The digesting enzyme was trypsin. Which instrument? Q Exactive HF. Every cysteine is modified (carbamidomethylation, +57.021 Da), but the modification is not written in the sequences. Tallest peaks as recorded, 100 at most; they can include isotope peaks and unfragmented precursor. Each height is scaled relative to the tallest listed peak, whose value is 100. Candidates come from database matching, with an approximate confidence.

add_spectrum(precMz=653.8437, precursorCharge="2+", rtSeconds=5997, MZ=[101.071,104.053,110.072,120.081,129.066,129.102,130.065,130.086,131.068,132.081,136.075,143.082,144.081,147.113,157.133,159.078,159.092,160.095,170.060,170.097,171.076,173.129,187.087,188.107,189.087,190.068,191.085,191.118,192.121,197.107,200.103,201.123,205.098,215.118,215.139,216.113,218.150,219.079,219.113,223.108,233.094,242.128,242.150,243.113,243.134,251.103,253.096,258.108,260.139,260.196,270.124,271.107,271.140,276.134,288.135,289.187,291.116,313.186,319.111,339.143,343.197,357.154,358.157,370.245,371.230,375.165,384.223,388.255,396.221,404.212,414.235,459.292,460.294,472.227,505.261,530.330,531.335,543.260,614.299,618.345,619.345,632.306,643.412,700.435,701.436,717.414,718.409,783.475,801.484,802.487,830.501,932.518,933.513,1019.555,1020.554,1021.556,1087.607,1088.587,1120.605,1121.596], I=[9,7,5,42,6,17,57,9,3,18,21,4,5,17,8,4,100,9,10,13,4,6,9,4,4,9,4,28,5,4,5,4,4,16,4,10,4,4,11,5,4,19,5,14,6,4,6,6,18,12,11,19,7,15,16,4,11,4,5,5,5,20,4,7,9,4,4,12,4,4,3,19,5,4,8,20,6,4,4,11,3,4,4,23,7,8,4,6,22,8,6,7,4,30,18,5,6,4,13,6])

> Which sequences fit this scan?
WTSMTGLAAQLK (0.99)

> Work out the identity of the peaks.
101.071 is imm(Q), 104.053 is imm(M), 129.102 is y1-H2O, 130.086 is y1-NH3, 147.113 is y1, 159.092 is imm(W), 160.095 is imm(W) iso1, 242.150 is internal GLA, 260.139 is a2, 260.196 is y2, 270.124 is b2-H2O, 271.140 is internal AAQ, 288.135 is b2, 313.186 is internal AQL, 343.197 is internal TGLA, 357.154 is b3-H2O, 358.157 is b3-H2O iso1, 370.245 is y3-H2O, 371.230 is y3-NH3, 375.165 is b3, 384.223 is internal LAAQ, 388.255 is y3, 459.292 is y4, 460.294 is y4 iso1, 530.330 is y5, 531.335 is y5 iso1, 643.412 is y6, 700.435 is y7, 701.436 is y7 iso1, 783.475 is y8-H2O, 801.484 is y8, 802.487 is y8 iso1, 932.518 is y9, 933.513 is y9 iso1, 1019.555 is y10, 1020.554 is y10 iso1, 1021.556 is y10 iso2, 1120.605 is y11

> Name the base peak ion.
For m/z 159.092, the assignment is imm(W): the immonium ion of tryptophan.